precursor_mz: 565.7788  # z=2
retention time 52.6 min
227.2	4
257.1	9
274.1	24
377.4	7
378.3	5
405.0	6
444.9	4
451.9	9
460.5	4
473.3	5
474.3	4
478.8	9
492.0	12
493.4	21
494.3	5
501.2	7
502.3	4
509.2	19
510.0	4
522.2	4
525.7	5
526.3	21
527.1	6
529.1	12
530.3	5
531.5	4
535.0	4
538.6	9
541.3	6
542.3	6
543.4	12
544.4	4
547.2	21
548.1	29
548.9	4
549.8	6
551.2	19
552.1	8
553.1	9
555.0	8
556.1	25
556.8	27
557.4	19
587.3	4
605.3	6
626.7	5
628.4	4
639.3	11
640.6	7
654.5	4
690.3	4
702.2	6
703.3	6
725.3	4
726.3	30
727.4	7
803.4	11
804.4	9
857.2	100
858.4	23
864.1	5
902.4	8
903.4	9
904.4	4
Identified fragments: [(526.3, "y4"), (639.3, "y5 +L"), (726.3, "y6 +S"), (857.2, "y7 +M"), (274.1, "b2 +LC(+57.02)"), (405.0, "b3 +M"), (492.0, "b4 +S"), (605.3, "b5 +L"), (587.3, "b5-18"), (509.2, "y8^2 or y4-17"), (556.8, "parent-18^2"), (727.4, "y6 iso1"), (858.4, "y7 iso1")]
Rank 1: LC(+57.02)MSLMQNK(+6.02) 0.99
Mods: carbamidomethylation on C2 and a heavy SILAC label on K9
Calculated monoisotopic mass: 1129.5389 Da
Mass error: +3.6 ppm
Explained intensity: 41%
Bond coverage: 4 of 8
Protein: 26S proteasome non-ATPase regulatory subunit 1 (Psmd1, Q3TXS7)
Location: 183-191
Precursor neutral mass: 1129.543 Da

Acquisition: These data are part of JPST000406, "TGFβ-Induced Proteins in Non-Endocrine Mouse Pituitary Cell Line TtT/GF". Species of origin: Mus musculus. The sample: strain: TtT/GF; material: cultured cells; silac mix: vehicle (light) and SB431542 TGFβ receptor I inhibitor (heavy); fraction: fraction 22. The protein sample was treated with trypsin for digestion. Instrument | LTQ Orbitrap. Fragment m/z values are accurate only to about 0.5.